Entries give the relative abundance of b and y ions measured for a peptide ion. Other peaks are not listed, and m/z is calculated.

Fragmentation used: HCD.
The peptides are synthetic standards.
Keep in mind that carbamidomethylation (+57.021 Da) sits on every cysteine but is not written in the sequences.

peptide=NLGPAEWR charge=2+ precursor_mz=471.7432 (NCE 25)
175.1190	1	y1
228.1343	34	b2
285.1557	6	b3
329.6690	13	y5^2
358.1797	7	y6^2
361.1983	6	y2
414.7218	4	y7^2
490.2408	2	y3
561.2780	3	y4
658.3307	33	y5
715.3522	100	y6

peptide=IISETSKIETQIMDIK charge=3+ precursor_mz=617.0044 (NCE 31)
147.1128	12	y1
227.1754	19	b2
260.1969	21	y2
375.2238	8	y3
506.2643	9	y4
609.8417	4	y10^2
619.3484	5	y5
653.3578	5	y11^2
703.8816	18	y12^2
747.4069	4	y6
759.4247	3	b7
768.4029	6	y13^2
811.9189	100	y14^2
848.4546	8	y7
868.4609	16	y15^2
977.4972	16	y8
1090.5813	15	y9
1218.6763	3	y10
1305.7083	1	y11

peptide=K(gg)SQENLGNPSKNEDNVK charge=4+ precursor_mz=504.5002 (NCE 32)
147.1128	16	y1
246.1812	5	y2
294.1428	4	b4^2
330.1772	11	b2
344.1770	10	y9^3
351.1643	6	b5^2
359.6719	1	y6^2
360.2242	8	y3
407.7063	3	b6^2
423.7194	5	y7^2
458.2358	20	b3
467.2354	12	y8^2
475.2511	9	y4
493.2385	1	b8^2
515.7618	100	y9^2
572.7833	12	y10^2
587.2784	17	b4
601.2940	59	y11^2
604.2937	7	y5
649.3284	2	b11^2
657.8361	18	y12^2
701.3213	34	b5
706.3499	6	b12^2
714.8575	15	y13^2
718.3366	22	y6
770.8712	10	b13^2
779.3788	6	y14^2
814.4053	1	b6
846.4316	7	y7
871.4268	3	b7
885.4061	3	b15^2
933.4636	13	y8
1030.5164	18	y9
1201.5808	2	y11

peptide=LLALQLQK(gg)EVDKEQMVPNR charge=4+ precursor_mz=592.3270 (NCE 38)
175.1190	31	y1
227.1754	42	b2
298.2125	16	b3
386.2146	100	y3
485.2831	31	y4
501.2635	9	y8^2
608.3112	4	y10^2
616.3235	37	y5
672.8325	10	y11^2
690.3651	9	y16^3
744.3821	41	y6
793.9014	25	y12^2
857.9307	12	y13^2
873.4247	33	y7
914.4727	17	y14^2
978.5020	5	y15^2
1001.5197	40	y8
1116.5466	18	y9
1215.6150	12	y10
1344.6576	16	y11

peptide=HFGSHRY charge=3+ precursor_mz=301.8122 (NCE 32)
238.1242	46	y3^2
281.6403	15	y4^2
285.1346	71	b2
310.1510	17	y5^2
338.1823	100	y2
342.1561	15	b3
475.2412	61	y3
562.2732	35	y4
619.2947	94	y5

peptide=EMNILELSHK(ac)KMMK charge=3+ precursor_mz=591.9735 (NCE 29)
147.1128	13	y1
261.0904	4	b2
278.1533	3	y2
375.1333	3	b3
409.1938	4	y3
422.7302	3	y6^2
466.2462	8	y7^2
522.7883	19	y8^2
537.2888	3	y4
587.3096	32	y9^2
643.8516	100	y10^2
700.3936	20	y11^2
707.3943	3	y5
757.4151	38	y12^2
822.9354	3	y13^2
844.4532	3	y6
931.4852	6	y7
1044.5692	4	y8
1173.6118	2	y9
1286.6959	1	y10

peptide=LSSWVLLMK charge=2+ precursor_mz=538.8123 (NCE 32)
147.1128	21	y1
201.1234	58	b2
278.1533	37	y2
288.1554	2	b3
391.2374	41	y3
395.2382	4	y6^2
438.7542	3	y7^2
474.2347	2	b4
482.2702	2	y8^2
504.3214	51	y4
573.3031	13	b5
603.3898	65	y5
686.3872	10	b6
789.4691	44	y6
876.5012	100	y7
963.5332	84	y8

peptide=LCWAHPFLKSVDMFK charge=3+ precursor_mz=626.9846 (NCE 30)
147.1128	23	y1
274.1220	50	b2
294.1812	11	y2
425.2217	17	y3
540.2487	3	y4
606.3283	34	y10^2
639.3171	4	y5
668.2973	3	b5
674.8577	37	y11^2
710.3763	22	y12^2
726.3491	22	y6
727.8661	3	b12^2
803.4160	100	y13^2
854.4440	14	y7
883.4313	59	y14^2
912.4185	3	b7
967.5281	7	y8
1025.5026	3	b8
1114.5966	4	y9
1211.6493	47	y10

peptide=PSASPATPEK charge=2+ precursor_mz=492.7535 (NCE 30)
147.1128	17	y1
185.0921	35	b2
256.1292	18	b3
276.1554	4	y2
321.6765	5	y6^2
343.1612	23	b4
365.1925	2	y7^2
373.2082	65	y3
440.2140	3	b5
474.2558	12	y4
511.2511	4	b6
545.2930	3	y5
612.2988	8	b7
642.3457	69	y6
729.3777	35	y7
800.4149	61	y8
838.3941	2	b9
887.4469	100	y9

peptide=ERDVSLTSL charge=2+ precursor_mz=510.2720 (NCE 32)
132.1019	51	y1
219.1339	100	y2
286.1510	4	b2
294.1428	2	b5^2
320.1816	7	y3
401.1779	9	b3
444.7247	2	b8^2
500.2463	12	b4
587.2784	58	b5
700.3624	77	b6
801.4101	51	b7
888.4421	24	b8